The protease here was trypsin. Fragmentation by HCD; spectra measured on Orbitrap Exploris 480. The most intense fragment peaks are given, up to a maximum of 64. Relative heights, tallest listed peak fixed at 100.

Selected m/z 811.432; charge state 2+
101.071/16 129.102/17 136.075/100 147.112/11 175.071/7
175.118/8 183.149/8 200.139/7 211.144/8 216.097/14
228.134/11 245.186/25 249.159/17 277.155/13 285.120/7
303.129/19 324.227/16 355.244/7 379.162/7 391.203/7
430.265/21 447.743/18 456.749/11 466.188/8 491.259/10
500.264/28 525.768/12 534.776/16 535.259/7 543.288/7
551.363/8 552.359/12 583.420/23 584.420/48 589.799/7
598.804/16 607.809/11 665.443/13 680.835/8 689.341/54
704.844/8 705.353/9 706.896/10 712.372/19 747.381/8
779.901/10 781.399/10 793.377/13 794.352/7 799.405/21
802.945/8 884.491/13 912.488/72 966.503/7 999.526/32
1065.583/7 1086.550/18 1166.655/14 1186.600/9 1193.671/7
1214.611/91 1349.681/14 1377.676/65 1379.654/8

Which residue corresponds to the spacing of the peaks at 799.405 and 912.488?
Between the peaks lies a gap of 113.083, matching leucine or isoleucine (L/I), for which the residue mass is 113.084.

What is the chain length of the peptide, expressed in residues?
A total of 14 residues.

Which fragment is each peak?
* 245.19 = y2
* 355.24 = b3
* 712.37 = b6
* 799.41 = b7
* 912.49 = b8
* 456.75 = b8^2
* 999.53 = b9
* 500.26 = b9^2
* 1086.55 = b10
* 1214.61 = b11
* 607.81 = b11^2
* 1377.68 = b12
* 689.34 = b12^2
* 781.40 = b7-H2O
* 391.20 = b7-H2O^2
* 447.74 = b8-H2O^2
* 491.26 = b9-H2O^2
* 534.78 = b10-H2O^2
* 598.80 = b11-H2O^2
* 884.49 = a8
* 1349.68 = a12
* 175.07 = int SS
* 216.10 = int SQ
* 249.16 = int YI-CO
* 277.16 = int YI
* 285.12 = int SSQ-H2O
* 303.13 = int SSQ
* 379.16 = int SQY
* 101.07 = Q immonium
* 136.08 = Y immonium

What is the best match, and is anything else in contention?
RVVNNESISSQYII
Confidence: 99%
Alternatives: -

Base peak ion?
The peak at m/z 136.075 is the ion Y immonium, which here means the immonium ion of tyrosine.

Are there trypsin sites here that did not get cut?
The chain stayed uncut after R1, which makes 1.